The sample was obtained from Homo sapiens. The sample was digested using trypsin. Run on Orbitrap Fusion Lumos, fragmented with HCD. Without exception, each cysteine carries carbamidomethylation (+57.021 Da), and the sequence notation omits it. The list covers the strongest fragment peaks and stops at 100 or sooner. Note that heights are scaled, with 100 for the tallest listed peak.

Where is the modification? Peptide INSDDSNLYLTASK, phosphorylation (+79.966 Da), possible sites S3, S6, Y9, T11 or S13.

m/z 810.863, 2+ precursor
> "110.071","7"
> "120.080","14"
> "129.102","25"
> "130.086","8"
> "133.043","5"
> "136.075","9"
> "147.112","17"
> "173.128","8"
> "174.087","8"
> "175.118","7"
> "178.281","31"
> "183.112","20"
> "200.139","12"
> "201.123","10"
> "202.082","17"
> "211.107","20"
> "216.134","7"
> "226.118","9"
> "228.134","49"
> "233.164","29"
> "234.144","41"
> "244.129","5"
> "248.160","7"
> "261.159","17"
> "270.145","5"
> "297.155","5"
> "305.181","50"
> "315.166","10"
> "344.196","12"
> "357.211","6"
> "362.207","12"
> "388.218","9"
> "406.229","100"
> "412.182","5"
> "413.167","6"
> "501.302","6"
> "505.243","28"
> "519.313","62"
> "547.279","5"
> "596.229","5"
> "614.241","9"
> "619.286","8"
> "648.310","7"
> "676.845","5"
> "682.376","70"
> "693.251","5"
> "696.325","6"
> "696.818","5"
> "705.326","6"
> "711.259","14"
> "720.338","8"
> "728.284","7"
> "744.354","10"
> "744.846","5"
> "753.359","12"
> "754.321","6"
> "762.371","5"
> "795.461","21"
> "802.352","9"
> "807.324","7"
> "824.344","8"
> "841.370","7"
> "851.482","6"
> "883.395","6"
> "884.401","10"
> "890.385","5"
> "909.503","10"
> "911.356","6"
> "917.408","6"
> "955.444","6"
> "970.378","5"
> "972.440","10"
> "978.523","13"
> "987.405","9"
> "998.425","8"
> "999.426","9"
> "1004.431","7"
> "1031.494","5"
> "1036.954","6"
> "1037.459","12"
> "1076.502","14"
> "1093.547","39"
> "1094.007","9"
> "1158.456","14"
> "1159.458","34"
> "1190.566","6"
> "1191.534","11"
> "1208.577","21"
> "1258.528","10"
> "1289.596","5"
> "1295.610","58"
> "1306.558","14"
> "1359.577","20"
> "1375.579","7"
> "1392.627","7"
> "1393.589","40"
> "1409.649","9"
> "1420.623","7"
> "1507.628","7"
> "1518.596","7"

The peptide is INSDDS(ph)NLYLTASK; the site is S6. Ion evidence (y9 at 1076.502, y10 at 1191.534 and y11 at 1306.558) fits S6, not S3. Fits S6, not Y9: y6 at 682.376, y7 at 795.461 and y8 at 909.503. Putting the modification on S6 matches y4 at 406.229, y5 at 519.313 and y6 at 682.376; putting it on T11 does not.

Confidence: 0.99
Ions assigned: y1-H2O at 129.102; y1-NH3 at 130.086; imm. Y at 136.075; y1 at 147.112; int NS-CO at 174.087; a2 at 200.139; int NS at 202.082; b2-NH3 at 211.107; y2-H2O at 216.134; b2 at 228.134; y2 at 234.144; b3-H2O at 297.155; y3 at 305.181; b3 at 315.166; y4-H2O at 388.218; y4 at 406.229; b4-H2O at 412.182; b4-NH3 at 413.167; y5-H2O at 501.302; y5 at 519.313; y10-H3PO4++ at 547.279; b6-H3PO4 at 614.241; y12-H3PO4++ at 648.310; y6 at 682.376; y13-H3PO4++ at 705.326; b7-H3PO4 at 728.284; y13++ at 754.321; y7 at 795.461; precursor-NH3++ at 802.352; b8-H3PO4 at 841.370; y8 at 909.503; y9-H3PO4 at 978.523; b9-H3PO4 at 1004.431; y9 at 1076.502; y10-H3PO4 at 1093.547; y10 at 1191.534; y11-H3PO4 at 1208.577; b12-H3PO4 at 1289.596; y12-H3PO4 at 1295.610; y11 at 1306.558; y12-H2O at 1375.579; y12 at 1393.589; y13-H3PO4 at 1409.649; y13 at 1507.628